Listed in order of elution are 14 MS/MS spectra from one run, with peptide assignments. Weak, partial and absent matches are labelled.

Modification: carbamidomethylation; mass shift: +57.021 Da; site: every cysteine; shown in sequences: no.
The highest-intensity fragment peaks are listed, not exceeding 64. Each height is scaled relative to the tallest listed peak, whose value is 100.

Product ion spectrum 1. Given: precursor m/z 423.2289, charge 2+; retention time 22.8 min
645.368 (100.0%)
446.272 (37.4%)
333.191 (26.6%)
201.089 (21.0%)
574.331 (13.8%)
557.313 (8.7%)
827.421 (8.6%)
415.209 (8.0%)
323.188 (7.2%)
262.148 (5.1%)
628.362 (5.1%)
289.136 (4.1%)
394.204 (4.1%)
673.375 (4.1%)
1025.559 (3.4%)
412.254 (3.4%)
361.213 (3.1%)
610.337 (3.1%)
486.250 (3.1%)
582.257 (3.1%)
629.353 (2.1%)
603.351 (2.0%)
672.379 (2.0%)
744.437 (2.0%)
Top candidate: AEAQLASR
Confidence in the match: confident, 99%
Next best: none close
Formula: C34H60N12O13
Ions assigned: 201.089 is b_2 | 262.148 is y_2 | 323.188 is y_6^2 | 333.191 is y_3 | 446.272 is y_4 | 574.331 is y_5 | 645.368 is y_6

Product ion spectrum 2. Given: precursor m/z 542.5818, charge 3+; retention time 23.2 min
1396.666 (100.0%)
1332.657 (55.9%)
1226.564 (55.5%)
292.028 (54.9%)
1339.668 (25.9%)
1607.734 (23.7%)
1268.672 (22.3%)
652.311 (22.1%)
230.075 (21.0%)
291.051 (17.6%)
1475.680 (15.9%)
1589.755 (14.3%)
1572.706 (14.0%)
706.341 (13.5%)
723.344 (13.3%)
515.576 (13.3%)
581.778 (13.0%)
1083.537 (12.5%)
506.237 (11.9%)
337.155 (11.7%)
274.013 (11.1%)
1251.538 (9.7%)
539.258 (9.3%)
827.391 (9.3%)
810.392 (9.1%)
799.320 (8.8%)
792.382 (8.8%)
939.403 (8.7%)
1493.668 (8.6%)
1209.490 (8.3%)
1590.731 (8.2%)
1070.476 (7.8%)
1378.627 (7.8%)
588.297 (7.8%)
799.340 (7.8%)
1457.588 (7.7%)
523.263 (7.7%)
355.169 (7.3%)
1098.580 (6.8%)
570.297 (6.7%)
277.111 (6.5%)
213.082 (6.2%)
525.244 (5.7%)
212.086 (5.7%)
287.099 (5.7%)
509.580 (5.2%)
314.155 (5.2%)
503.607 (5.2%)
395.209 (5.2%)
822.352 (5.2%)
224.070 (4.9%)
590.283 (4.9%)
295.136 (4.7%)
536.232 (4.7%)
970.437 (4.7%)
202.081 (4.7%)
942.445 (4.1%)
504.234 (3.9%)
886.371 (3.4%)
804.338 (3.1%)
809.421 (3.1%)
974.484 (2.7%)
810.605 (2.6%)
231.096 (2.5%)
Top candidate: DNGIRPSSM(ox)EQM(ox)TK
Confidence in the match: probable, 90%
Next best: none close
Formula: C63H108N20O26S2
Ions assigned: 202.081 is a_2 | 230.075 is b_2 | 287.099 is b_3 | 506.237 is y_4-17 | 523.263 is y_4 | 539.258 is b_5-17 | 652.311 is y_5 | 723.344 is b_7-17 | 799.340 is y_6 | 810.392 is b_8-17 | 827.391 is b_8 | 886.371 is y_7 | 1070.476 is y_9 | 1226.564 is y_10 | 1339.668 is y_11 | 1378.627 is y_12-18 | 1396.666 is y_12 | 1493.668 is y_13-17

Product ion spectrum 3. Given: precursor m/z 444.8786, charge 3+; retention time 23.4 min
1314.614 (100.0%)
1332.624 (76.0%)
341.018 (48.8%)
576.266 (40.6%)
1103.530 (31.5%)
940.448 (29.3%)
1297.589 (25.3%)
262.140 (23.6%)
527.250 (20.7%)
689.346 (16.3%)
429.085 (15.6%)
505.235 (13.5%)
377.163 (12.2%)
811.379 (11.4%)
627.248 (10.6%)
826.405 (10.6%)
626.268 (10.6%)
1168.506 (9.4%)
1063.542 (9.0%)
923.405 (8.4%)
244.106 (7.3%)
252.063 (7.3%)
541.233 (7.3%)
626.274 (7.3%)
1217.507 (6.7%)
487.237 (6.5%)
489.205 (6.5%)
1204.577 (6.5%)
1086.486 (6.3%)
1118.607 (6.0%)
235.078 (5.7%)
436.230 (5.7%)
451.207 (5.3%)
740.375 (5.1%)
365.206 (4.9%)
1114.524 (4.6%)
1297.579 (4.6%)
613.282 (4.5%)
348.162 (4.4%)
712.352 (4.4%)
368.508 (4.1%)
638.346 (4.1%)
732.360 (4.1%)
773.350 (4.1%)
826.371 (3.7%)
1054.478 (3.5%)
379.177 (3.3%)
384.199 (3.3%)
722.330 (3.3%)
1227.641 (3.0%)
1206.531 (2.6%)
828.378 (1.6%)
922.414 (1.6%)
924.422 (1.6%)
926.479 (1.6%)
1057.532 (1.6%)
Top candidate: QTYNHLAQDDK
Confidence in the match: confident, 99%
Next best: none close
Formula: C56H85N17O21
Ions assigned: 262.140 is y_2 | 368.508 is y_9^3 | 377.163 is y_3 | 436.230 is int NHLA | 489.205 is b_4-18 | 505.235 is y_4 | 527.250 is b_9-18^2 | 576.266 is y_5 | 626.268 is b_5-18 | 627.248 is b_5-17 | 689.346 is y_6 | 811.379 is b_7-17 | 826.405 is y_7 | 923.405 is y_8-17 | 940.448 is y_8 | 1054.478 is b_9-17 | 1086.486 is y_9-17 | 1103.530 is y_9 | 1168.506 is b_10-18 | 1204.577 is y_10 | 1332.624 is prec

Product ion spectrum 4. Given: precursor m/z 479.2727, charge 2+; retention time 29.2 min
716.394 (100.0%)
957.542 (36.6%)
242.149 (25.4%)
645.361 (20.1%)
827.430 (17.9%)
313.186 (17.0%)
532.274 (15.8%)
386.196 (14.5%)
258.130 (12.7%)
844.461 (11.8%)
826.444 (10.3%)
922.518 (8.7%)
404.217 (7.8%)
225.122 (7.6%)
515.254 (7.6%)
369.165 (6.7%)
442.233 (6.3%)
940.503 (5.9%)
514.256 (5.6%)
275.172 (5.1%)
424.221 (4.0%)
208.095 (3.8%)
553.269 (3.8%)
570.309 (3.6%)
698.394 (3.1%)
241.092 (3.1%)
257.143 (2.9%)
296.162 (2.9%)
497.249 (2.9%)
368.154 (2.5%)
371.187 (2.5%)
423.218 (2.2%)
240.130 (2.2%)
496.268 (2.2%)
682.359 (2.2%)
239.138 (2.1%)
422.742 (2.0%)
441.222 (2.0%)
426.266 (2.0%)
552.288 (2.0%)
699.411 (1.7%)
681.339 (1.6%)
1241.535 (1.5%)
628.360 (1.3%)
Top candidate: LQAIQEQK
Confidence in the match: confident, 99%
Next best: none close
Formula: C41H72N12O14
Ions assigned: 225.122 is b_2-17 | 242.149 is b_2 | 258.130 is y_4-17^2 | 275.172 is y_2 | 296.162 is b_3-17 | 313.186 is b_3 | 386.196 is y_3-18 | 404.217 is y_3 | 426.266 is b_4 | 442.233 is int AIQE | 514.256 is y_4-18 | 515.254 is y_4-17 | 532.274 is y_4 | 645.361 is y_5 | 698.394 is y_6-18 | 716.394 is y_6 | 826.444 is y_7-18 | 827.430 is y_7-17 | 844.461 is y_7 | 957.542 is prec

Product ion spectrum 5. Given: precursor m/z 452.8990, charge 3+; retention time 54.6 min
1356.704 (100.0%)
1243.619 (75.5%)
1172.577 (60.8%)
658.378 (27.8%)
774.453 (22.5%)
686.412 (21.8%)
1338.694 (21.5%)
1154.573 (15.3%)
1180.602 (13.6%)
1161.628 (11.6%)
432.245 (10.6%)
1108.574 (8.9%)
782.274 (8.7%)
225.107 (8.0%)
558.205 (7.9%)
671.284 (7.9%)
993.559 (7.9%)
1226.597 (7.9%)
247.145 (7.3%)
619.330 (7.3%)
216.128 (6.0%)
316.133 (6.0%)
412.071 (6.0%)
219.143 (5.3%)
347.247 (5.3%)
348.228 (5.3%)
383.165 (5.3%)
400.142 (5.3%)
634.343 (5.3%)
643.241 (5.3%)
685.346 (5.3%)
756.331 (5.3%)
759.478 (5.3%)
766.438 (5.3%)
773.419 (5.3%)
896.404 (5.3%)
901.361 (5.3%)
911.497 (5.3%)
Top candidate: LADM(ox)HSPEISLK
Confidence in the match: likely, 80%
Next best: other (unlikely, 20%)
Ions assigned: 671.284 is b_6 | 686.412 is y_6 | 1154.573 is y_10-18 | 1172.577 is y_10 | 1243.619 is y_11

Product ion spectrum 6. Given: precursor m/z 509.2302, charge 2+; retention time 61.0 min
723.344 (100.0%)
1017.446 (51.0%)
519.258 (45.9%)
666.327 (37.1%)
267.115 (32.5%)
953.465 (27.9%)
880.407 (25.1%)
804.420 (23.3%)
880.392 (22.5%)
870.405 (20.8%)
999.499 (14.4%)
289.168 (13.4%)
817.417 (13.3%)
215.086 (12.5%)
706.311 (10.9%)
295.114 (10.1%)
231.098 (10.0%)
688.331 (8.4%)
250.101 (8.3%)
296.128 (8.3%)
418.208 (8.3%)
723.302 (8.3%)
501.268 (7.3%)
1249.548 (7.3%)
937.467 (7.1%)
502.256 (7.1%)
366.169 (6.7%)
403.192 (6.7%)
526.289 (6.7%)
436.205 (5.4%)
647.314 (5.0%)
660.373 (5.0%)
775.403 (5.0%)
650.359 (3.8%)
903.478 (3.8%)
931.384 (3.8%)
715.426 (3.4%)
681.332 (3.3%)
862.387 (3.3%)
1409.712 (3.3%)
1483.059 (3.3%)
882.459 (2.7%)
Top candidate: M(ox)FGFTENR
Confidence in the match: confident, 99%
Next best: none close
Formula: C44H64N12O14S
Ions assigned: 231.098 is int TE | 267.115 is a_2 | 289.168 is y_2 | 295.114 is b_2 | 418.208 is y_3 | 519.258 is y_4 | 666.327 is y_5 | 706.311 is y_6-17 | 723.344 is y_6 | 870.405 is y_7

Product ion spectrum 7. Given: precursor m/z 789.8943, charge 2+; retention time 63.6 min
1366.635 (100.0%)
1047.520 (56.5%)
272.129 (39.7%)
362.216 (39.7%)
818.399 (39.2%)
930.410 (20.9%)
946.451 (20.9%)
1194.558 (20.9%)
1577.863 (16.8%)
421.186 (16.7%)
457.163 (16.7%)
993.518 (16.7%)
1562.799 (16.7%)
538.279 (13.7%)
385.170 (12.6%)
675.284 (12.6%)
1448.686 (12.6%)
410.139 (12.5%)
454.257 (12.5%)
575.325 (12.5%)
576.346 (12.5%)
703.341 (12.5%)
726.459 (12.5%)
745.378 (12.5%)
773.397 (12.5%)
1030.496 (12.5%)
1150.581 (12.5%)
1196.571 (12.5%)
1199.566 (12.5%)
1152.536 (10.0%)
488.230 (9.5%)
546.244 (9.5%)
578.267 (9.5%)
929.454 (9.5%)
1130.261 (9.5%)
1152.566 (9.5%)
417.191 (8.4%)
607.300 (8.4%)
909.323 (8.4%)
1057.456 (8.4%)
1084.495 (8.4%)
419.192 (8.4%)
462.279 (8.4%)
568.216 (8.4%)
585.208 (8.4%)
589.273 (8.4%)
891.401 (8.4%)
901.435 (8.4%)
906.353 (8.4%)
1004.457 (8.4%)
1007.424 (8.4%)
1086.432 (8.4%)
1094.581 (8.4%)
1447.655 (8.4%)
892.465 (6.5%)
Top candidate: IVGDFTQDQNVSQK
Confidence in the match: probable, 90%
Next best: none close
Formula: C67H107N19O25
Ions assigned: 419.192 is int VGDF | 575.325 is y_5 | 589.273 is y_10-17^2 | 818.399 is y_7 | 946.451 is y_8 | 1004.457 is b_9 | 1030.496 is y_9-17 | 1047.520 is y_9 | 1194.558 is y_10 | 1199.566 is b_11-18 | 1366.635 is y_12 | 1447.655 is y_13-18 | 1448.686 is y_13-17

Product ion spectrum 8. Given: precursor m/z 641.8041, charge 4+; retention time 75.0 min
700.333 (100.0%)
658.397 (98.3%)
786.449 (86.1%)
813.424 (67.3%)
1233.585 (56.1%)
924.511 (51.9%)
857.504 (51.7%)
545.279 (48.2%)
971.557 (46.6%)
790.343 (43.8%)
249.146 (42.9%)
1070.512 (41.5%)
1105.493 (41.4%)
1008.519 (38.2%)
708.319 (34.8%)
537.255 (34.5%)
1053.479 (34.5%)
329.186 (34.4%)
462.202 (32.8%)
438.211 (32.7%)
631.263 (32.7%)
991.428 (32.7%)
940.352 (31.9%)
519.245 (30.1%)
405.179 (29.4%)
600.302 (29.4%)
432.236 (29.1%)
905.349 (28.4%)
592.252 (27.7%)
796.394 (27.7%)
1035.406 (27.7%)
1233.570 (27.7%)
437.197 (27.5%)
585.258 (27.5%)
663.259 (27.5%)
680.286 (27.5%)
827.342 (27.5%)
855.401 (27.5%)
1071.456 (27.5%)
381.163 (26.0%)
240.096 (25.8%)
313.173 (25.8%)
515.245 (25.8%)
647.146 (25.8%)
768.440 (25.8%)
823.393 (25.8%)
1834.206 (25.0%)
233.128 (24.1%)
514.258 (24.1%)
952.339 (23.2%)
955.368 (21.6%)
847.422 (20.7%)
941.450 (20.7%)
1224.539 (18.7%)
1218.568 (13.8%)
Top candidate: LNTAHGDM(ox)QSFLYEQIGEHETK
Confidence in the match: probable, 90%
Next best: none close
Formula: C110H166N30O39S
Ions assigned: 329.186 is b_3 | 514.258 is y_4 | 700.333 is y_6 | 796.394 is y_7-17 | 813.424 is y_7 | 855.401 is prec^3 | 941.450 is y_8 | 1053.479 is y_9-17 | 1070.512 is y_9 | 1071.456 is b_10 | 1233.570 is y_10

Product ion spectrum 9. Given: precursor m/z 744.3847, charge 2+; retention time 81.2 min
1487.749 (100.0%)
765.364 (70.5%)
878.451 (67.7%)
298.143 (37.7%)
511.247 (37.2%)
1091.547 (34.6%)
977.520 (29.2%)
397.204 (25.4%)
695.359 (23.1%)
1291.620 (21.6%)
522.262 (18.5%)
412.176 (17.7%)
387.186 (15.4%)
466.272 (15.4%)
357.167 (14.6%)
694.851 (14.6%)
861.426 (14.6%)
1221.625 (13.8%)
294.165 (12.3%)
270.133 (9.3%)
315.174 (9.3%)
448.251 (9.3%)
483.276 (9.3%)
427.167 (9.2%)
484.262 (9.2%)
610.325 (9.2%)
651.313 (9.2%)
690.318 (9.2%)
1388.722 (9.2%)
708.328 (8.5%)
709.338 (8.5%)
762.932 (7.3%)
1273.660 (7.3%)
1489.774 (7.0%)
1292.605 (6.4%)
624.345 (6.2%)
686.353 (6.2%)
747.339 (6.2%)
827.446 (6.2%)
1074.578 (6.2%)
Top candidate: VPAENVLGGEGNGFK
Confidence in the match: confident, 99%
Next best: none close
Formula: C65H102N18O22
Ions assigned: 298.143 is int PAE | 397.204 is b_4 | 511.247 is b_5 | 522.262 is y_5 | 610.325 is b_6 | 651.313 is y_6 | 690.318 is y_7-18 | 694.851 is y_14^2 | 695.359 is y_14^2 13C | 708.328 is y_7 | 747.339 is y_8-18 | 765.364 is y_8 | 861.426 is y_9-17 | 878.451 is y_9 | 977.520 is y_10 | 1091.547 is y_11 | 1291.620 is y_13 | 1487.749 is prec

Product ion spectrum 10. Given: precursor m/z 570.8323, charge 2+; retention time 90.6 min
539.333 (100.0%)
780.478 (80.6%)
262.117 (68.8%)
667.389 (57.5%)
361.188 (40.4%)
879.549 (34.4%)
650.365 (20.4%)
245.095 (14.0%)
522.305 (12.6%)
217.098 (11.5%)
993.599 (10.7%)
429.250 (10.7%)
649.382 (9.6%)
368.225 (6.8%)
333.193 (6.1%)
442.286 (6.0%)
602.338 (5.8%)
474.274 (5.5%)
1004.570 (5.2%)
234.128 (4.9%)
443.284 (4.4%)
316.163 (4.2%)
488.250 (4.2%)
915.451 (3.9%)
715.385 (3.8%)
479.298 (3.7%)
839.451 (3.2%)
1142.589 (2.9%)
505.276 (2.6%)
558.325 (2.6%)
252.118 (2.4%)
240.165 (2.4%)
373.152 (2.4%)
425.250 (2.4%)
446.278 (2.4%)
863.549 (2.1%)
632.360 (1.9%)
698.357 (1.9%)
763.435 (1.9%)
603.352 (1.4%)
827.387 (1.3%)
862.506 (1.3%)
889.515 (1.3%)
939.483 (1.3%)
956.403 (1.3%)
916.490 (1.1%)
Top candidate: FNVIQPGPIR
Confidence in the match: confident, 99%
Next best: none close
Formula: C53H85N15O13
Ions assigned: 234.128 is a_2 | 245.095 is b_2-17 | 262.117 is b_2 | 333.193 is a_3 | 361.188 is b_3 | 368.225 is y_3-17 | 425.250 is y_4-17 | 442.286 is y_4 | 446.278 is a_4 | 474.274 is b_4 | 522.305 is y_5-17 | 539.333 is y_5 | 602.338 is b_5 | 650.365 is y_6-17 | 667.389 is y_6 | 763.435 is y_7-17 | 780.478 is y_7 | 862.506 is y_8-17 | 879.549 is y_8 | 993.599 is y_9

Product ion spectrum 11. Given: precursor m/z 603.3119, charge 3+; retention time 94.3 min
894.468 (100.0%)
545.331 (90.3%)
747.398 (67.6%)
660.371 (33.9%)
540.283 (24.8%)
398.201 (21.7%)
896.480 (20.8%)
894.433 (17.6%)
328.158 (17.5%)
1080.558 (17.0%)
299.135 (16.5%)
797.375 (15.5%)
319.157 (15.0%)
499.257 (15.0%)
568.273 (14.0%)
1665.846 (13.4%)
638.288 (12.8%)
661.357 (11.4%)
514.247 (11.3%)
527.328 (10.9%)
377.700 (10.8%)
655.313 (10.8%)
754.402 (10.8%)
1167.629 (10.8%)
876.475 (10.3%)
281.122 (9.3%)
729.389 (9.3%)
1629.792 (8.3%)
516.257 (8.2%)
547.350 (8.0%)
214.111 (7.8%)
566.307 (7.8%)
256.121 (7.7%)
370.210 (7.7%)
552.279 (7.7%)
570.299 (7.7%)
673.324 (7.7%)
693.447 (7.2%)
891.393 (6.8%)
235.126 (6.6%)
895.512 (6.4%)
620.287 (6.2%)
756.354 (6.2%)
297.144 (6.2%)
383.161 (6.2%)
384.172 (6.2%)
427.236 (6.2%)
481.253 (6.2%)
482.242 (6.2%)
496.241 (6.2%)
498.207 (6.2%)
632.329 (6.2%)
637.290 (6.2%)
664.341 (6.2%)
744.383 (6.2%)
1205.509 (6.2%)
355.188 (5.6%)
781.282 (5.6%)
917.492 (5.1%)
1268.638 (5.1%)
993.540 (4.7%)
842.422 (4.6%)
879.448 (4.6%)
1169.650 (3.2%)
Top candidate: AAPSNVTSSVFSDPTISK
Confidence in the match: probable, 90%
Next best: none close
Formula: C78H126N20O29
Ions assigned: 299.135 is int PSN | 499.257 is int PSNVT | 527.328 is y_5-18 | 540.283 is b_6 | 545.331 is y_5 | 660.371 is y_6 | 729.389 is y_7-18 | 747.398 is y_7 | 797.375 is b_9-18 | 894.468 is y_8 | 993.540 is y_9 | 1080.558 is y_10 | 1268.638 is y_12 | 1665.846 is y_16

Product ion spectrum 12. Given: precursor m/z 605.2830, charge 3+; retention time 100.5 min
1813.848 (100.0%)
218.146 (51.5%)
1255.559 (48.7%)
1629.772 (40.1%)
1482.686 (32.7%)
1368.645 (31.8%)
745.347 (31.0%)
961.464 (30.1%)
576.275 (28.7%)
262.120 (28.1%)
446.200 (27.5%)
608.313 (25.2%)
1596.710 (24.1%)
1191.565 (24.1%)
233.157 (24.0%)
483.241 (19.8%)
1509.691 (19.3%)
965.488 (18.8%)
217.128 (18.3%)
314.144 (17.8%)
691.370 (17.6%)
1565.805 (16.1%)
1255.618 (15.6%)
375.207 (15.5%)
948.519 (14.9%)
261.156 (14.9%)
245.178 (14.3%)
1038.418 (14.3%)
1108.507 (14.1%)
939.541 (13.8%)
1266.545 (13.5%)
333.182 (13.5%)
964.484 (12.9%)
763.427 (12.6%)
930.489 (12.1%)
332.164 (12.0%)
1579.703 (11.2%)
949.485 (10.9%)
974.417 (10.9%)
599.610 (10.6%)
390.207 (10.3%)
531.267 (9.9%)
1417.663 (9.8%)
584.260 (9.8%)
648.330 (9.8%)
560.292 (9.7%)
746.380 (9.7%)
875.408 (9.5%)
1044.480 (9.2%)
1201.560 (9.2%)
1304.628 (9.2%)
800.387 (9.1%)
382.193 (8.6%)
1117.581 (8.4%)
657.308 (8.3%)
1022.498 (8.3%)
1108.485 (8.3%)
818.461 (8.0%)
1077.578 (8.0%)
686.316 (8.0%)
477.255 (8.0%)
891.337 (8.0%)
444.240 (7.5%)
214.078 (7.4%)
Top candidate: SPFNIFM(ox)SEHFQDAK
Confidence in the match: confident, 99%
Next best: none close
Formula: C82H116N20O25S
Ions assigned: 332.164 is b_3 | 333.182 is y_3 | 375.207 is int FNI | 576.275 is y_14^3 | 599.610 is prec-17^3 | 608.313 is y_5 | 961.464 is y_8 | 1108.485 is y_9 | 1191.565 is y_10-64 | 1255.559 is y_10 | 1368.645 is y_11 | 1417.663 is b_12-64 | 1482.686 is y_12 | 1596.710 is b_13 | 1629.772 is y_13 | 1813.848 is prec

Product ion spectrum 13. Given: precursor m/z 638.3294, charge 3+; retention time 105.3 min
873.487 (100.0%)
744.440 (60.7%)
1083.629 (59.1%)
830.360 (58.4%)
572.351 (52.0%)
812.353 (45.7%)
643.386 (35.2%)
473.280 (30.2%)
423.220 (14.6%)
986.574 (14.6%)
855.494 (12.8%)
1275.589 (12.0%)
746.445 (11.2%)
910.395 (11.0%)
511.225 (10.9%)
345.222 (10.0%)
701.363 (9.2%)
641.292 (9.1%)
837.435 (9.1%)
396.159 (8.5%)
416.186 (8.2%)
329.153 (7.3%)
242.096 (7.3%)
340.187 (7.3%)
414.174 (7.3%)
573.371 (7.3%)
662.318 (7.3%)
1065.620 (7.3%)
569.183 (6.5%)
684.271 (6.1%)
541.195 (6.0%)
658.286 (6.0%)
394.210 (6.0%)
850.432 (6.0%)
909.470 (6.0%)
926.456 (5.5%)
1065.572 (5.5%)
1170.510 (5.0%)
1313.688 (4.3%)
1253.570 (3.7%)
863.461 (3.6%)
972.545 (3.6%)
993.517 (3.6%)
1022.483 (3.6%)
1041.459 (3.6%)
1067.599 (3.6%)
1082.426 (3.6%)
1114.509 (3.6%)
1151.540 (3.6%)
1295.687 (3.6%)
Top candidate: TAAGDSPTEPLETAVQGIR
Confidence in the match: confident, 99%
Next best: none close
Formula: C80H133N23O31
Ions assigned: 340.187 is int EPL | 345.222 is y_3 | 416.186 is b_5 | 473.280 is y_4 | 572.351 is y_5 | 643.386 is y_6 | 744.440 is y_7 | 812.353 is b_9-18 | 830.360 is b_9 | 873.487 is y_8 | 986.574 is y_9 | 1022.483 is b_11-18 | 1065.620 is y_10-18 | 1083.629 is y_10 | 1151.540 is b_12-18 | 1295.687 is y_12-18 | 1313.688 is y_12

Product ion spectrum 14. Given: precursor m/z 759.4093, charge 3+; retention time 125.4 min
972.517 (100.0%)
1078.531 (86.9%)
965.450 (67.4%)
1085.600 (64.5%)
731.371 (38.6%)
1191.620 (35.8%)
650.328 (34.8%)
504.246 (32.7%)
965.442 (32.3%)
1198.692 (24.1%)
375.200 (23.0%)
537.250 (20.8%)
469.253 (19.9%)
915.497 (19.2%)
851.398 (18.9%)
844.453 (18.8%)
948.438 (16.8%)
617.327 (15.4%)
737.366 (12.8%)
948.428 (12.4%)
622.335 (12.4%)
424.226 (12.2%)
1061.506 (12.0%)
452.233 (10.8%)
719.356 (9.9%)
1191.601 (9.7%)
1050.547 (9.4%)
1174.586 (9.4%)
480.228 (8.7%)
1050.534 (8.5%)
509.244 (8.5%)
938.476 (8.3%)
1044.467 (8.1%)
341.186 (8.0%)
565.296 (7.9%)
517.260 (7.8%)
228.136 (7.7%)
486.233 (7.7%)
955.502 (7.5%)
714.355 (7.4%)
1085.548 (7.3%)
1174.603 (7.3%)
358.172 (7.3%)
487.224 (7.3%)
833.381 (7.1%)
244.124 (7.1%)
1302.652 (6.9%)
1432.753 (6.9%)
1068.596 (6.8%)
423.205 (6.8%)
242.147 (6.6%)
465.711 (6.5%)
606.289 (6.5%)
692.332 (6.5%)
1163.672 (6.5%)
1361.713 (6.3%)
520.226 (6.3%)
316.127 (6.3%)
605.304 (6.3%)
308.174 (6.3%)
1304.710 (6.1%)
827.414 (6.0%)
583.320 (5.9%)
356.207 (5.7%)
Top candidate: GHLDNISNNLLIGAINIENNK
Confidence in the match: confident, 99%
Next best: none close
Formula: C97H162N30O33
Ions assigned: 228.136 is int NI | 308.174 is b_3 | 316.127 is int SNN | 358.172 is y_3-17 | 375.200 is y_3 | 423.205 is b_4 | 486.233 is y_4-18 | 487.224 is y_4-17 | 504.246 is y_4 | 537.250 is b_5 | 617.327 is y_5 | 622.335 is a_6 | 650.328 is b_6 | 714.355 is y_6-17 | 719.356 is b_7-18 | 731.371 is y_6 | 737.366 is b_7 | 827.414 is y_7-17 | 833.381 is b_8-18 | 844.453 is y_7 | 851.398 is b_8 | 915.497 is y_8 | 948.428 is b_9-17 | 955.502 is y_9-17 | 965.442 is b_9 | 972.517 is y_9 | 1050.534 is a_10 | 1061.506 is b_10-17 | 1078.531 is b_10 | 1085.600 is y_10 | 1174.586 is b_11-17 | 1191.620 is b_11 | 1198.692 is y_11 | 1304.710 is b_12 | 1361.713 is b_13 | 1432.753 is b_14

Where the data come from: The sample material stems from Xenopus laevis. Formaldehyde cross-linked nuclei, sonication, immunoprecipitation with anti-Plk1 or pre-immune serum on protein A Sepharose, short SDS-PAGE, in-gel trypsin digestion; nanoRSLC C18 75 cm, 180 min gradient, TripleTOF 4600, DDA top 20 CID. Proteolytic enzyme: trypsin. Acquisition instrument: TripleTOF 4600.